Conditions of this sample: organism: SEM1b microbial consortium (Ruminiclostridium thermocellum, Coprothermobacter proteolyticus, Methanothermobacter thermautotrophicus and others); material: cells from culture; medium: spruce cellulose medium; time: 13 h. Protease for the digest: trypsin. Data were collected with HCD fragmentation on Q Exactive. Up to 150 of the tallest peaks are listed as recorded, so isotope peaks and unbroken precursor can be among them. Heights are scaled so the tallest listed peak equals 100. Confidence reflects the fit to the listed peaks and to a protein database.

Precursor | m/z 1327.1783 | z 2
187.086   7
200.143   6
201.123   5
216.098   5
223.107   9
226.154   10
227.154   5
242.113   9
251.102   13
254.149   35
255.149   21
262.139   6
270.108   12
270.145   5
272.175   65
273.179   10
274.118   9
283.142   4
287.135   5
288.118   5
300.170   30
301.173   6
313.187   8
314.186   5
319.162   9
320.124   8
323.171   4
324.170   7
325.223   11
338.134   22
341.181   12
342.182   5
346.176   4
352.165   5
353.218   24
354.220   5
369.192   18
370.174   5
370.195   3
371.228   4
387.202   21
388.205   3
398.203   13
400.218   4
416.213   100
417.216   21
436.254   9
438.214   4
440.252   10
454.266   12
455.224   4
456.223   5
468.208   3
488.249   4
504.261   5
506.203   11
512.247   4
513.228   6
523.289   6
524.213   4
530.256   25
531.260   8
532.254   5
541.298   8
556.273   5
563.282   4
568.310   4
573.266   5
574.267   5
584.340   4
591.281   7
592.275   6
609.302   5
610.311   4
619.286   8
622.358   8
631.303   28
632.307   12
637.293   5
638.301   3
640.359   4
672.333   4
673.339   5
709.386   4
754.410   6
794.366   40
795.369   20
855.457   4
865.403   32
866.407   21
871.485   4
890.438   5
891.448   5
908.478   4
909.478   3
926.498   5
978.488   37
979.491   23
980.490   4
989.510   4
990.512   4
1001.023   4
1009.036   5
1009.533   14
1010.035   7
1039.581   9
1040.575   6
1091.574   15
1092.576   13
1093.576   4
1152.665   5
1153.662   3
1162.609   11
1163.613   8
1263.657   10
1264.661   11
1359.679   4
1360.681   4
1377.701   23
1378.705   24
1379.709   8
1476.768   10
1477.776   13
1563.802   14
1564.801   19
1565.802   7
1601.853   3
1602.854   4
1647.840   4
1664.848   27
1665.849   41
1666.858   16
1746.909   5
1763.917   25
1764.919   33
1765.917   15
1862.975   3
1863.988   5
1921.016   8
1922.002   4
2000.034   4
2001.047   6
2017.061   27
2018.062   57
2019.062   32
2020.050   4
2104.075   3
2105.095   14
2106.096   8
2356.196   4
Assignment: WISYSPGVVTSVNTAILAYTNPGDK
P(correct): 99%
Mods: none
Calculated mass: 2652.3435 Da
Precursor mass error: -0.6 ppm
Intensity explained: 77%
From protein: cysteine-S-conjugate beta-lyase (Cthe_2800, A3DJ70)
Protein positions: 89-113
Neutral mass: 2652.342 Da
Stretches of unproven order: W1-I2, P6-G7, D24-K25
Peak annotations: 416.213 y4, 272.175 a2, 2018.062 y20 M+1, 1665.849 y16 M+1, 794.366 y7, 978.488 y9, 254.149 internal PGV, 1764.919 y17 M+1, 2019.062 y20 M+2, 865.403 y8, 300.170 b2, 631.303 y6, 2017.061 y20, 1664.848 y16, 1763.917 y17, 530.256 y5, 1378.705 y13 M+1, 353.218 internal PGVV, 1377.701 y13, 979.491 y9 M+1, 338.134 internal SYS, 866.407 y8 M+1, 387.202 b3, 417.216 y4 M+1, 795.369 y7 M+1, 1564.801 y15 M+1, 369.192 b3-H2O, 1666.858 y16 M+2, 1765.917 y17 M+2, 1091.574 y10, 1563.802 y15, 1092.576 y10 M+1, 398.203 y4-H2O, 1477.776 y14 M+1, 251.102 internal SY, 632.307 y6 M+1, 454.266 internal PGVVT, 270.108 internal PGD, 341.181 internal SPGV, 1162.609 y11, 1264.661 y12 M+1, 273.179 a2 M+1, 1263.657 y12, 1476.768 y14, 242.113 internal SPG, 223.107 internal SY-CO, 319.162 y3, 1379.709 y13 M+2, 1163.613 y11 M+1, 531.260 y5 M+1, 619.286 b5-H2O, 541.298 internal PGVVTS, 320.124 internal SYS-H2O, 1565.802 y15 M+2, 301.173 b2 M+1, 262.139 y2, 2001.047 y20-NH3 M+1, 513.228 y5-NH3, 637.293 b5, 609.302 a5, 1009.036 y20²⁺, 354.220 internal PGVV M+1, 891.448 b8 M+1, 201.123 internal IS, 890.438 b8, 342.182 internal SPGV M+1, 1863.988 y18 M+1, 532.254 b4-H2O, 287.135 internal NTA, 370.174 internal TNPG, 216.098 internal NT, 990.512 b9 M+1, 512.247 y5-H2O, 400.218 internal NTAI, 1360.681 y13-NH3, 1359.679 y13-H2O, 1093.576 y10 M+2, 2000.034 y20-NH3, 989.510 b9, 2020.050 y20 M+3, 980.490 y9 M+2, 1862.975 y18, 2104.075 y21, 370.195 b3-H2O M+1, 388.205 b3 M+1, 638.301 b5 M+1